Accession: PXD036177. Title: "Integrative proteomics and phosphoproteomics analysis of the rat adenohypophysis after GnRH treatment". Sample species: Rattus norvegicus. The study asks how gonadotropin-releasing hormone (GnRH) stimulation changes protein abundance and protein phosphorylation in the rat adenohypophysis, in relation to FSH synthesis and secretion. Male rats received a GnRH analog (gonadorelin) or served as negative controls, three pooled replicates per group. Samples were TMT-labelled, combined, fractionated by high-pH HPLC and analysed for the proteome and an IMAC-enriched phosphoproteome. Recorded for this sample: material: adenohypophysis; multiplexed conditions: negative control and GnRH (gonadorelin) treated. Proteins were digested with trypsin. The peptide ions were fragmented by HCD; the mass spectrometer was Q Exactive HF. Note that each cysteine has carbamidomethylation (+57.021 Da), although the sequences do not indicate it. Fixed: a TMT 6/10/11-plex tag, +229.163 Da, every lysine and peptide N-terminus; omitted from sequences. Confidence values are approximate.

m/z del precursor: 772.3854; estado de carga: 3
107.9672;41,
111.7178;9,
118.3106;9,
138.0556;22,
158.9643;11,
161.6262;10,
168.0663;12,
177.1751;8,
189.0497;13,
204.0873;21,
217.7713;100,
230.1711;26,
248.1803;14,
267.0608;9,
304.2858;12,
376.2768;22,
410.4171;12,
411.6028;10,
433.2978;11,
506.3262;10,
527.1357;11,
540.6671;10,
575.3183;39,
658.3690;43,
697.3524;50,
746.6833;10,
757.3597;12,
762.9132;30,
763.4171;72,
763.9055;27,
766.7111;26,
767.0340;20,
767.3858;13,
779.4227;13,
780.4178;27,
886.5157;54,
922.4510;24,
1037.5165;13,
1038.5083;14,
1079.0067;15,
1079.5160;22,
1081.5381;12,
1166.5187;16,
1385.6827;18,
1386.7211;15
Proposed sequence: RMCKDEDECAEGK
Confidence in the match: 0.90
Calculated monoisotopic mass: 2314.1324 Da; Precursor mass error: +0.8 ppm; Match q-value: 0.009; Protein: Fibrillin-1 (Fbn1, A6HPX0); Protein positions: 2244-2256; Residues the ladder does not order: R1-D5, E6-D7, E8-E11
Annotated peaks:
mz,ion
230.1711,tag ion
376.2768,y1
433.2978,y2
575.3183,b5^2
697.3524,b7^2
766.7111,parent-17^3
922.4510,y6
1166.5187,y8